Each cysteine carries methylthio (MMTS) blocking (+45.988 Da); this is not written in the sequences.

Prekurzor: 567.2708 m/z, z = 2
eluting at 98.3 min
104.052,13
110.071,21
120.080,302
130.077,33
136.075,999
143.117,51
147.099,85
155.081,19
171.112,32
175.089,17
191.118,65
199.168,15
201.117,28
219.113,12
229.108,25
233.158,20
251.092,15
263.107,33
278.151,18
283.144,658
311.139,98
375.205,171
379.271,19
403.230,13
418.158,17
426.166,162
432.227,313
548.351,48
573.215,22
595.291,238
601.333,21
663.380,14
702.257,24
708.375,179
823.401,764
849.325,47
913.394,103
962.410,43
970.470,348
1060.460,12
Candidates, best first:
1. YFDLYGPMK (confident)
PTMs: none; Theoretical neutral mass: 1132.5263 Da; Error: +0.6 ppm; Intensity explained: 84%; Cleavages seen: 7 of 8; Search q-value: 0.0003; Organism: Heligmosomoides polygyrus; Stretches of unproven order: M8-K9
Assignments: 278.15 = y2 | 375.21 = y3 | 432.23 = y4 | 595.29 = y5 | 708.38 = y6 | 823.40 = y7 | 970.47 = y8 | 311.14 = b2 | 426.17 = b3 | 283.14 = a2 | 155.08 = internal-GP | 104.05 = M immonium | 120.08 = F immonium | 136.08 = Y immonium

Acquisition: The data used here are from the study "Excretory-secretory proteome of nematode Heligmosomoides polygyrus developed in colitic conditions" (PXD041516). The sample was sourced from Heligmosomoides polygyrus bakeri. The sample: material: excretory-secretory products; time: L4 stage (6 days post infection). Digestion: trypsin. Tandem mass spectra were obtained on LTQ Orbitrap Elite.